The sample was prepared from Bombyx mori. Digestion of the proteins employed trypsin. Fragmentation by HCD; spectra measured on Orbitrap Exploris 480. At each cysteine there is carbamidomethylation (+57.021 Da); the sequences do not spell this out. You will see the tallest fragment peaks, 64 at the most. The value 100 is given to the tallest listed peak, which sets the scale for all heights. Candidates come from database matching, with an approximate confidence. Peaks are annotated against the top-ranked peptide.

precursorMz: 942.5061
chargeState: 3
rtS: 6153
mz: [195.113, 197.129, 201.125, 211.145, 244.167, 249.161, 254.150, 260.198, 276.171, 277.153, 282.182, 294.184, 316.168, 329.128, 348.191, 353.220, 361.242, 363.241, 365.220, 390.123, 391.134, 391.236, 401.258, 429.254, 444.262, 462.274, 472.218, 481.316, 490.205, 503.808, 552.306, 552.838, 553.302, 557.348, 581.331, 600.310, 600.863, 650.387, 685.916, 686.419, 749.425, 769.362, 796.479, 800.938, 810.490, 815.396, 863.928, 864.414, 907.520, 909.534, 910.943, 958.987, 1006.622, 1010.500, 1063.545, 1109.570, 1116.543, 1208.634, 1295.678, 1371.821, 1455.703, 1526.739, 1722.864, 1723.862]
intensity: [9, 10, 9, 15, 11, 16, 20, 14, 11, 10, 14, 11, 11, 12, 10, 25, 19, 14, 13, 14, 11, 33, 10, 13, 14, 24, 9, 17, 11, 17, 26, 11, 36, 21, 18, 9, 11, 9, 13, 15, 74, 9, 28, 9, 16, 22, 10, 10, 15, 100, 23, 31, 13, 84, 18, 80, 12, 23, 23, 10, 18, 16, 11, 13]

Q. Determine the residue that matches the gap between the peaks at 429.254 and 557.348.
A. Measured gap 128.094 versus residue mass 128.095: a match to lysine (K).

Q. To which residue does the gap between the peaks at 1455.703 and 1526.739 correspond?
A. gap=71.036; residue=alanine (A); residue mass=71.037

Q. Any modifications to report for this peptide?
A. No.

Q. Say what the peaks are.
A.
- 195.113: int. PP
- 197.129: int. VP
- 201.125: int. VT
- 211.145: b2
- 254.150: int. PGV
- 260.198: y2
- 276.171: int. FK
- 282.182: b3
- 294.184: int. VPP
- 316.168: int. PAF
- 329.128: int. CPA
- 353.220: int. PGVV
- 361.242: y3
- 365.220: int. PPVA
- 391.236: int. VPPP
- 401.258: a4
- 429.254: b4
- 444.262: int. PAFK
- 462.274: int. PPPVA
- 503.808: b10 2+
- 557.348: b5
- 581.331: y5
- 600.863: b12 2+
- 685.916: b14 2+
- 686.419: b14 2+ M+1
- 749.425: y7
- 800.938: b16-NH3 2+
- 810.490: b8
- 958.987: y18 2+
- 1010.500: y9
- 1109.570: y10
- 1208.634: y11
- 1295.678: y12
- 1455.703: y13
- 1526.739: y14
- 1722.864: y16
- 1723.862: y16 M+1

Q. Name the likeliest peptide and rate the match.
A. LPAFKPGVVPPPVACSVVTCPAGYTLK [0.99]